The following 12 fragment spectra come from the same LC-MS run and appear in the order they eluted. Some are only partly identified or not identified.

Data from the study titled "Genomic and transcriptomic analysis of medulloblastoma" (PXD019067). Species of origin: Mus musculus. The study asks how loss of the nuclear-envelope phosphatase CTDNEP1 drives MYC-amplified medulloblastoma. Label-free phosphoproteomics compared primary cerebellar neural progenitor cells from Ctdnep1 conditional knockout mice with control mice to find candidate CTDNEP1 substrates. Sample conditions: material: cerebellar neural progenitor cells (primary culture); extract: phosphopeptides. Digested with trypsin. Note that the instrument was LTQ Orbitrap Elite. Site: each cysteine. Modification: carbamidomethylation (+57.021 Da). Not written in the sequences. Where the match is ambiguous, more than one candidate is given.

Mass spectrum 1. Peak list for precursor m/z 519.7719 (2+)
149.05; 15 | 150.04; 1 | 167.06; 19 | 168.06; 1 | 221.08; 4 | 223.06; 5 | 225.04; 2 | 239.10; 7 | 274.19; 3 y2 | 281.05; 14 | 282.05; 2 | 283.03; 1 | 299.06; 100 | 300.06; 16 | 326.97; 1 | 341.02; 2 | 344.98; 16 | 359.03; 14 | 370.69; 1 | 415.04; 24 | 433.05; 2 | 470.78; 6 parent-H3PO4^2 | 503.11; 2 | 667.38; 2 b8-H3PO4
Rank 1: ATALS[+79.9663]GLAVR 0.50; else AT[+79.9663]ALSGLAVR 0.10
Measured neutral mass: 1037.529 Da

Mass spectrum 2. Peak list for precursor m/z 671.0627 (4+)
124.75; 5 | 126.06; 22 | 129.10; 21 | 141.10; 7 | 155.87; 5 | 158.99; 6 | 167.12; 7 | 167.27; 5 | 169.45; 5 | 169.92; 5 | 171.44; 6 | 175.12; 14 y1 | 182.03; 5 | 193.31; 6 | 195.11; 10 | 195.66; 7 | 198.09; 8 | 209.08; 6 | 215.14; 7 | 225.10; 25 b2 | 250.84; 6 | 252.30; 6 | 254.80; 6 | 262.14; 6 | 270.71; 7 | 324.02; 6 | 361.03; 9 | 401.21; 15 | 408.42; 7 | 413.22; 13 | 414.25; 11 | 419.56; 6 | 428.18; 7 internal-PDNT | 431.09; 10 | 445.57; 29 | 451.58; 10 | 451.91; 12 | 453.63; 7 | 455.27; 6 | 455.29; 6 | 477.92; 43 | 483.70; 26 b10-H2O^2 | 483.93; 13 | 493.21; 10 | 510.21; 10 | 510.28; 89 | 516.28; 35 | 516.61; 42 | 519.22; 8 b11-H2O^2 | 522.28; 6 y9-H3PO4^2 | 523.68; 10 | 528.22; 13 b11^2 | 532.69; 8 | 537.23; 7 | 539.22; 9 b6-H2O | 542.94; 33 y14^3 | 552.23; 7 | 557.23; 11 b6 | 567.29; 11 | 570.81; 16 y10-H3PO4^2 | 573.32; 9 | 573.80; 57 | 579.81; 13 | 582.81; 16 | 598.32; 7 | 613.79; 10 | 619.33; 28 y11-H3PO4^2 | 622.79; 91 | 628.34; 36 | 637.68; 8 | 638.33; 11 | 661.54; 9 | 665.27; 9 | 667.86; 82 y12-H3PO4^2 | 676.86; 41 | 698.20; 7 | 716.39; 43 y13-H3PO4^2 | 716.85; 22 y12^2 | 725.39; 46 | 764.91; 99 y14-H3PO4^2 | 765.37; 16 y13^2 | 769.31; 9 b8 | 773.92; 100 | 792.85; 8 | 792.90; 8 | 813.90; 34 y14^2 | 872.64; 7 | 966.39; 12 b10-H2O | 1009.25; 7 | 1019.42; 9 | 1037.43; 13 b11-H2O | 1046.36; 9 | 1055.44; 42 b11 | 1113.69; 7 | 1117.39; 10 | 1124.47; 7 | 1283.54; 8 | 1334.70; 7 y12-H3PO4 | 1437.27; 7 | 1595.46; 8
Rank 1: SHSGTSPDNTAPPPPPPRPQPS[+79.9663]HSR 0.45; else SHSGTSPDNTAPPPPPPRPQPSHS[+79.9663]R 0.45
Protein: RalBP1-associated Eps domain-containing protein 1 (Reps1, O54916); Residues: 534-558; Measured neutral mass: 2680.222 Da

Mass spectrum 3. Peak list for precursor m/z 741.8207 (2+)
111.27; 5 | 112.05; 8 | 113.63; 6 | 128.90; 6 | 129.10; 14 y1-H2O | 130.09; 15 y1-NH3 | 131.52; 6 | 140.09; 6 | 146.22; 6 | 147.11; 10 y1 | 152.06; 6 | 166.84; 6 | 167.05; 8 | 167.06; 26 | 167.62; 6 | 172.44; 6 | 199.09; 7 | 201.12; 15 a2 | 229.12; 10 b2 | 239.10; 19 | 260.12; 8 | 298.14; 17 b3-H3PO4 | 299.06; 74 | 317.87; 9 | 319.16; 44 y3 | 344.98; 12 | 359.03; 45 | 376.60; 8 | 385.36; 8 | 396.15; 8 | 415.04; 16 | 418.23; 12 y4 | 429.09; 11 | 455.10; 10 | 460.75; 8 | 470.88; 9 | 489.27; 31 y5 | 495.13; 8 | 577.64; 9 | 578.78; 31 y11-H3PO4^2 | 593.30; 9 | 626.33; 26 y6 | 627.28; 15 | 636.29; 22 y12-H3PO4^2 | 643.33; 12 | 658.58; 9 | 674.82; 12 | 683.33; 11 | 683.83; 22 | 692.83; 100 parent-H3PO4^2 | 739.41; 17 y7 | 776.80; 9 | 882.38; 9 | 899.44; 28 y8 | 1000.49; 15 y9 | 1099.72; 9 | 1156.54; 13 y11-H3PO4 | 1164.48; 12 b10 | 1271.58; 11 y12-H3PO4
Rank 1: LDS[+79.9663]STCLHAVGDK 0.70; else LDSS[+79.9663]TCLHAVGDK 0.25
Protein: Glutamine--fructose-6-phosphate aminotransferase [isomerizing] 2 (Gfpt2, Q9Z2Z9); Residues: 242-254; Measured neutral mass: 1481.627 Da

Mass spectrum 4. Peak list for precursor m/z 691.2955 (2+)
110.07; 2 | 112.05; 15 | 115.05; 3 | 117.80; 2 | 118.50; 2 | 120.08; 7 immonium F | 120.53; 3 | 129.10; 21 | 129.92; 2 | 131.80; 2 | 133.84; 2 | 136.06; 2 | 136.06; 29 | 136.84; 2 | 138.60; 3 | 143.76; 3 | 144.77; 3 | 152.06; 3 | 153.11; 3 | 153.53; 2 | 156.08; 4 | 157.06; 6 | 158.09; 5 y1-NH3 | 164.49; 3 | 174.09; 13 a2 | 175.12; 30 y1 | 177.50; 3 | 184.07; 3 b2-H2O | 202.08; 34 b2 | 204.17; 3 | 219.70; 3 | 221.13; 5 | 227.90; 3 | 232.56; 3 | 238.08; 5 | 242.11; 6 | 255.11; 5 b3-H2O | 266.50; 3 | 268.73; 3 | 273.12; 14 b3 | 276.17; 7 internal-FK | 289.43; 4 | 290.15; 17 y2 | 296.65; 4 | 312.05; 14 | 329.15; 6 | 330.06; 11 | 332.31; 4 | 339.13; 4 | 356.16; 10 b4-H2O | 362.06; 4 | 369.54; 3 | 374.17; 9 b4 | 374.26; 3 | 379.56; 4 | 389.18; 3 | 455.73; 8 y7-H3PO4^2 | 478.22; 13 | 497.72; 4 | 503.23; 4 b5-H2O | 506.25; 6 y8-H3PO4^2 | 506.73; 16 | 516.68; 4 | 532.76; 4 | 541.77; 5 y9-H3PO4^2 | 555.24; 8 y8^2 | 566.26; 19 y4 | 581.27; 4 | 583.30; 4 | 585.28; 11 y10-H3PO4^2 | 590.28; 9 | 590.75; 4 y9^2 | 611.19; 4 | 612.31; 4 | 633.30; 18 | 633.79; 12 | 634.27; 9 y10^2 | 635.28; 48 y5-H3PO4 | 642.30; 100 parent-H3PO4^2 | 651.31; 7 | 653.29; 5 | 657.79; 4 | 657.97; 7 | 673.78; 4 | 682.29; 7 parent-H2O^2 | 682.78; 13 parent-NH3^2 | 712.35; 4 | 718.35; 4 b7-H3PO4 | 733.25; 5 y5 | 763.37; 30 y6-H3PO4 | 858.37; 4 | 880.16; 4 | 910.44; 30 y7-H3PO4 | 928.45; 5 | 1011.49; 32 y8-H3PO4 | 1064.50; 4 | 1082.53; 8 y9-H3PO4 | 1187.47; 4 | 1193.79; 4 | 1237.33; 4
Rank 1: NSATFKS[+79.9663]FEDR 0.99
Chemical formula: C56H85N16O23P; Monoisotopic mass: 1380.5711 Da; Intensity explained: 58%; Protein: Tumor protein D54 (Tpd52l2, Q9CYZ2); Residues: 174-184; Measured neutral mass: 1380.576 Da

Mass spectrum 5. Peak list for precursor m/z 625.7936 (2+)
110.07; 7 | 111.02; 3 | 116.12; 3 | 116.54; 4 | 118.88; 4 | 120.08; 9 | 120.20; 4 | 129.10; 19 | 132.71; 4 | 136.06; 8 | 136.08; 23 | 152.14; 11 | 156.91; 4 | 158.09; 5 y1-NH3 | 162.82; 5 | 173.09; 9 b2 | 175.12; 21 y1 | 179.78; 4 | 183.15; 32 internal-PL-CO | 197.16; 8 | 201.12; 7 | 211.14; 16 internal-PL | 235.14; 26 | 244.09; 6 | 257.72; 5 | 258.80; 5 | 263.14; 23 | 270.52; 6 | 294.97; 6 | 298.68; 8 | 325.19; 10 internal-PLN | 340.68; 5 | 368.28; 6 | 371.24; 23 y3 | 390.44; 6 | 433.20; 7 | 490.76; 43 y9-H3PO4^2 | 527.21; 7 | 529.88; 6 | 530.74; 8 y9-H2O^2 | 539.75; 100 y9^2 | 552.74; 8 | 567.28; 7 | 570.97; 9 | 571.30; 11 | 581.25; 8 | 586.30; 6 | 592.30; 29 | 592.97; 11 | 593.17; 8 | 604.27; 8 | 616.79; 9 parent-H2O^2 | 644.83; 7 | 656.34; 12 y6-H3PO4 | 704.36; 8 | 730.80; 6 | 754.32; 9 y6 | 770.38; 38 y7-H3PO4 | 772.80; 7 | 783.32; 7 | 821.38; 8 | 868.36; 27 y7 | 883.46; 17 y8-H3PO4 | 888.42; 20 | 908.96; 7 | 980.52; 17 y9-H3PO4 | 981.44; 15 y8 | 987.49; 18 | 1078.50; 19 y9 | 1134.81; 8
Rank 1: ATPLNSES[+79.9663]PVR 0.80; else ATPLNS[+79.9663]ESPVR 0.15
Protein: C2 domain-containing protein 2 (C2cd2, E9Q3C1); Residues: 429-439; Measured neutral mass: 1249.573 Da

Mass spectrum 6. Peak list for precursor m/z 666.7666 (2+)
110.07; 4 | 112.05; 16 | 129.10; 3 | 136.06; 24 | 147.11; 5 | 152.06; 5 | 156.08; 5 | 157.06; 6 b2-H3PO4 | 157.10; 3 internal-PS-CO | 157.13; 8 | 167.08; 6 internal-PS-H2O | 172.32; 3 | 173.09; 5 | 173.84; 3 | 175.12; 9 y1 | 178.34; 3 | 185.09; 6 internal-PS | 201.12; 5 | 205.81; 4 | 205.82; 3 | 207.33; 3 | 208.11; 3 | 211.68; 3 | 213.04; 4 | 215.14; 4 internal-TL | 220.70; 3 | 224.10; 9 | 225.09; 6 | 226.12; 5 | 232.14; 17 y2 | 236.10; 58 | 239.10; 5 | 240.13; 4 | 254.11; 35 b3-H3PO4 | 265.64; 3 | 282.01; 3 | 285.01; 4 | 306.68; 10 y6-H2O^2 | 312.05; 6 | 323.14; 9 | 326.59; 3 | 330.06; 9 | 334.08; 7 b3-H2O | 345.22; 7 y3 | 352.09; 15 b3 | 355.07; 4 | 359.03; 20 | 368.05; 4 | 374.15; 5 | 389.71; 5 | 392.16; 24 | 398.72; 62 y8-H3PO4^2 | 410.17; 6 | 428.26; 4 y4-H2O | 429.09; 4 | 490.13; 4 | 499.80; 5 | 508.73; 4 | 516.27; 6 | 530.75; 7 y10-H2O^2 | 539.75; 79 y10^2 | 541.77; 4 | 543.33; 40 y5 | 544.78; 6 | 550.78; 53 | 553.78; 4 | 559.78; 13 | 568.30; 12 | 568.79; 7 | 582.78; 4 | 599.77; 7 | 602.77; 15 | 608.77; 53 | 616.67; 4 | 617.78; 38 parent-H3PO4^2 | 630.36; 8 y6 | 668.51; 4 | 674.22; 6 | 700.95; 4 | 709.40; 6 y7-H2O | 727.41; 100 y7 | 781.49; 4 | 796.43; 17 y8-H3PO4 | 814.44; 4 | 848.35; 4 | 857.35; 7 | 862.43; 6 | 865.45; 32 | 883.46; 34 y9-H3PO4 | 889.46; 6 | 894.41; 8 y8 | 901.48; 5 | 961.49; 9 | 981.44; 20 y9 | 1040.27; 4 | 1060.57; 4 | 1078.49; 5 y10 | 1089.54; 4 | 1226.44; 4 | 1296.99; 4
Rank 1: SS[+79.9663]PSS[+79.9663]PSPTLGR 0.85; else S[+79.9663]SPSS[+79.9663]PSPTLGR 0.10
Chemical formula: C48H83N15O25P2; Monoisotopic mass: 1331.5160 Da; Intensity explained: 47%; Protein: Transmembrane protein 245 (Tmem245, B1AZA5); Residues: 323-334; Measured neutral mass: 1331.519 Da

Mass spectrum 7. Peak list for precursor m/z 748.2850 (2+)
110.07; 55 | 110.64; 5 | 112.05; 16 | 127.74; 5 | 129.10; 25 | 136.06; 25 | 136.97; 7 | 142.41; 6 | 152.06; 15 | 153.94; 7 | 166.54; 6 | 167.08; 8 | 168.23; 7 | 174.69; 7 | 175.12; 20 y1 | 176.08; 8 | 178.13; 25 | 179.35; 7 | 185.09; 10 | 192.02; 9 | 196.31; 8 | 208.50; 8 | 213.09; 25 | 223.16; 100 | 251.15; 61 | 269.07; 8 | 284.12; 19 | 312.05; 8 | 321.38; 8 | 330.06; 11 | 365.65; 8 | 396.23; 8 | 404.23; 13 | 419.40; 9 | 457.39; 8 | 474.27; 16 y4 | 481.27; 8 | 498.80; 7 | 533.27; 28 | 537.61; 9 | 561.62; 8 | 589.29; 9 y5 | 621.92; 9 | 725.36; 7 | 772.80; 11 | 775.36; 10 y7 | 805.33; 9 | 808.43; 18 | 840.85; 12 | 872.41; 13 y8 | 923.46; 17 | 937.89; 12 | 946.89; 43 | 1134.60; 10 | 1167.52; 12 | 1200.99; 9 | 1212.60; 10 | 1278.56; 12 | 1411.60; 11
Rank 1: [-17.0265]-QSEES[+79.9663]PADDGELR 0.85
Chemical formula: C56H87N16O30P; Monoisotopic mass: 1494.5512 Da; Intensity explained: 8%; Protein: Transcriptional regulator ATRX (Atrx, Q61687); Residues: 1286-1298; Measured neutral mass: 1494.555 Da

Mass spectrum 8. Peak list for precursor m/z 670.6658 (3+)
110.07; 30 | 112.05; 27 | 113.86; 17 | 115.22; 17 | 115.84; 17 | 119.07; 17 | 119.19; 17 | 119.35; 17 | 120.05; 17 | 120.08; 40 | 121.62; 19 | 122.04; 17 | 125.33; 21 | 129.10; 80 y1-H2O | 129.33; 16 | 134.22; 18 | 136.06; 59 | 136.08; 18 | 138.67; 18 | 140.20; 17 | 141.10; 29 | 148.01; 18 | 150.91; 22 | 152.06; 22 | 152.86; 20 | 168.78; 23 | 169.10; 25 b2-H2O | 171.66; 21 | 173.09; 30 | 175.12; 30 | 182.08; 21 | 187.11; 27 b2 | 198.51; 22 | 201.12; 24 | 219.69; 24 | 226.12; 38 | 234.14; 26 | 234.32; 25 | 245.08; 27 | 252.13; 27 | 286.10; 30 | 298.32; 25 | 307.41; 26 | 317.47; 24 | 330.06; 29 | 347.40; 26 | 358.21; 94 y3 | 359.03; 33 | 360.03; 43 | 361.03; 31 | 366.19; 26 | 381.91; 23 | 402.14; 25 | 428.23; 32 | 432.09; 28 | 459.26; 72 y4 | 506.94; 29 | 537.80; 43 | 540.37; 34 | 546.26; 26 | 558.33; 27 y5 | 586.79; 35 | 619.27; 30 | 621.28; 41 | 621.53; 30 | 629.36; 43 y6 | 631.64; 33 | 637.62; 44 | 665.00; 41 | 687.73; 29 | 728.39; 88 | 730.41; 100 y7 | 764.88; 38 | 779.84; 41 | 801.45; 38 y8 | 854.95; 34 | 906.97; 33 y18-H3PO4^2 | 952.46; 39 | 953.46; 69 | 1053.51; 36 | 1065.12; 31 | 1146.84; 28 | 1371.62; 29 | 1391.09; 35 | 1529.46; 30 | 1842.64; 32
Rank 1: VSES[+79.9663]EGKLEGLATAVTPNK 0.75; else VS[+79.9663]ESEGKLEGLATAVTPNK 0.15
Protein: Oxysterol-binding protein-related protein 11 (Osbpl11, Q8CI95); Residues: 12-30; Measured neutral mass: 2008.976 Da

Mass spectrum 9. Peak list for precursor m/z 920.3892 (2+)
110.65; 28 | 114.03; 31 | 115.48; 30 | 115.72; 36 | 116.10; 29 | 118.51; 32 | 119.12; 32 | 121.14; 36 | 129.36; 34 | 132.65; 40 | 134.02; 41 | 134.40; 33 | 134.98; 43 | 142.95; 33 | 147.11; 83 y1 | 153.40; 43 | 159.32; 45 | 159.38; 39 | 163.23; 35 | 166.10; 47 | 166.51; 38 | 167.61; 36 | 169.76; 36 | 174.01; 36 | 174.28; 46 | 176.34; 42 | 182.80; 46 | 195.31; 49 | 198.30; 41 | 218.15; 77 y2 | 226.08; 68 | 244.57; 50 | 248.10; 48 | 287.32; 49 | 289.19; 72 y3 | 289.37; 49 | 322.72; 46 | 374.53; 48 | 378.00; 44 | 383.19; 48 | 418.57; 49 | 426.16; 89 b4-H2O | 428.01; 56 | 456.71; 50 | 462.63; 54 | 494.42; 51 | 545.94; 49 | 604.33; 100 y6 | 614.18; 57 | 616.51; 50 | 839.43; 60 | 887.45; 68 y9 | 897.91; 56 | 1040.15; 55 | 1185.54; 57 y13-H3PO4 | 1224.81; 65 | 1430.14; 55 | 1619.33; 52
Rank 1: [+42.0106]-AENSLS[+79.9663]DGGPADSVEAAK 0.60; else [+42.0106]-AENS[+79.9663]LSDGGPADSVEAAK 0.30
Protein: Nucleosome assembly protein 1-like 4 (Nap1l4, Q78ZA7); Residues: 2-19; Measured neutral mass: 1838.764 Da

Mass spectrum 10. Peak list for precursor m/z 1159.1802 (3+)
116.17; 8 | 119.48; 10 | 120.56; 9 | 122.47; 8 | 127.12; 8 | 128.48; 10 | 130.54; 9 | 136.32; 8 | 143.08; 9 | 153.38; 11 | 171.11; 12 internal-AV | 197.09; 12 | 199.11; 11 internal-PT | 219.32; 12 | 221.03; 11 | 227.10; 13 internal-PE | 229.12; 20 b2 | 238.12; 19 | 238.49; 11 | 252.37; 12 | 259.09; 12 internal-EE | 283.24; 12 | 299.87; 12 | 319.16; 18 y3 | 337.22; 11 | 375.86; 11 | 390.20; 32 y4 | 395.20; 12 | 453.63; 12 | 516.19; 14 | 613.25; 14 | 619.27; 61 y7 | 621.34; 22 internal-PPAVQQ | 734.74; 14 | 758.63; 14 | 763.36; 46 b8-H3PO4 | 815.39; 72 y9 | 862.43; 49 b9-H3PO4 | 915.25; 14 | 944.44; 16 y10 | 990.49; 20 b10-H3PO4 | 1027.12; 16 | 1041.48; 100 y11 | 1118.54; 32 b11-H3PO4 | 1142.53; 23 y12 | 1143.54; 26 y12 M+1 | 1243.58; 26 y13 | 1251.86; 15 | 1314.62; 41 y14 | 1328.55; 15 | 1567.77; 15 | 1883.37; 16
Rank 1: VEEAS[+79.9663]PPAVQQPTDPAS[+79.9663]PTVATTPEPVGGDAGDK 0.80; else VEEAS[+79.9663]PPAVQQPT[+79.9663]DPASPTVATTPEPVGGDAGDK 0.05; else VEEAS[+79.9663]PPAVQQPTDPASPT[+79.9663]VATTPEPVGGDAGDK 0.05
Protein: DNA (cytosine-5)-methyltransferase 3A (Dnmt3a, O88508); Residues: 235-268; Measured neutral mass: 3474.519 Da

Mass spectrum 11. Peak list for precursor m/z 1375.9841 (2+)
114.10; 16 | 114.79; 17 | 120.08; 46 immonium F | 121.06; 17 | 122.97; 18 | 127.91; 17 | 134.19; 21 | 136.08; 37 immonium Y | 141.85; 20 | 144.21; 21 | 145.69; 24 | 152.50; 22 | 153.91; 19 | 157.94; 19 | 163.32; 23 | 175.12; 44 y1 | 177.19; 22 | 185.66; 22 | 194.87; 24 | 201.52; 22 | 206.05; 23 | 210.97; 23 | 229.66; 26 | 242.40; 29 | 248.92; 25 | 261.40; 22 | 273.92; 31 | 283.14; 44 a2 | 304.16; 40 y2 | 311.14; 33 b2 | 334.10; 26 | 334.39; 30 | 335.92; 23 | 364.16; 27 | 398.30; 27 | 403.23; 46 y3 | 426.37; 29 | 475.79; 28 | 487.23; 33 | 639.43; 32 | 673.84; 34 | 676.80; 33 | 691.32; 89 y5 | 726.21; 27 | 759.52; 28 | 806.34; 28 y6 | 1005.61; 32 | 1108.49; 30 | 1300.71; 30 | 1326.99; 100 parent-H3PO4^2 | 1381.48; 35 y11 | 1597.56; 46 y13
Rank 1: YFGFDDLS[+79.9663]ESEDDDDDDCQVER 0.85
Chemical formula: C109H152N27O53PS; Monoisotopic mass: 2749.9487 Da; Intensity explained: 37%; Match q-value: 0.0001; Protein: Wings apart-like protein homolog (Wapl, Q65Z40); Residues: 461-482; Measured neutral mass: 2749.954 Da

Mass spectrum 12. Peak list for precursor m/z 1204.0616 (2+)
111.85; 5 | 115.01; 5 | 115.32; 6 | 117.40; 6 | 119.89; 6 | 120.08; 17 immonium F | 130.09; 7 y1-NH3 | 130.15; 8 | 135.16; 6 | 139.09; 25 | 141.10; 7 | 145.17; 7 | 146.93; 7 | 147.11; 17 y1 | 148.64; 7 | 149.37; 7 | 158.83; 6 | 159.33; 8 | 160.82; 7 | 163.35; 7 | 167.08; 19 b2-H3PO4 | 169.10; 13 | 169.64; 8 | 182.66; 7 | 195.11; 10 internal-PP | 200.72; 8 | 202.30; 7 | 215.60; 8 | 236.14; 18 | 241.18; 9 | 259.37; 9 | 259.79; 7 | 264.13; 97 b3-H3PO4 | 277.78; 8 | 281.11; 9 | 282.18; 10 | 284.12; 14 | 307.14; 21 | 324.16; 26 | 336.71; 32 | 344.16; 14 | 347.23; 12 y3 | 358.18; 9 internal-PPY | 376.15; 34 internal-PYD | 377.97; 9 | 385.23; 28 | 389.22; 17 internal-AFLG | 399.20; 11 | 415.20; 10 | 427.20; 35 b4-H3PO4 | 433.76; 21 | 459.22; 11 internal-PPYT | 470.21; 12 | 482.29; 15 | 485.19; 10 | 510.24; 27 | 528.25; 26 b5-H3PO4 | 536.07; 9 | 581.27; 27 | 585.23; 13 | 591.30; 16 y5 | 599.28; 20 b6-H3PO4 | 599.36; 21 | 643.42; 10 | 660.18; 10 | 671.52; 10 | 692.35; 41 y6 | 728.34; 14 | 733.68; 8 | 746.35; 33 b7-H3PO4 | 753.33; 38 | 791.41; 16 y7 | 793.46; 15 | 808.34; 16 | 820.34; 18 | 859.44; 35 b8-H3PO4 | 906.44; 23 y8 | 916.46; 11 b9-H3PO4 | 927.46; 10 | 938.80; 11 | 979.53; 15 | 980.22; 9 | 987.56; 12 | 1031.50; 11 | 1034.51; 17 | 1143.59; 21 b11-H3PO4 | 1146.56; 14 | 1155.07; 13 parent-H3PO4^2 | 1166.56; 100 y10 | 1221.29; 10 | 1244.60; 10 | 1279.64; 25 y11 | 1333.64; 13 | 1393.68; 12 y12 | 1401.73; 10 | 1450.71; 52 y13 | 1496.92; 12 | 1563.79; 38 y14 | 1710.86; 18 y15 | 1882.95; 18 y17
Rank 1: S[+79.9663]PPYTAFLGNLPYDVTEDSIK 0.99
Chemical formula: C107H160N23O38P; Monoisotopic mass: 2406.1032 Da; Intensity explained: 48%; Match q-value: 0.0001; Protein: Eukaryotic translation initiation factor 4B (Eif4b, Q8BGD9); Residues: 93-113; Measured neutral mass: 2406.109 Da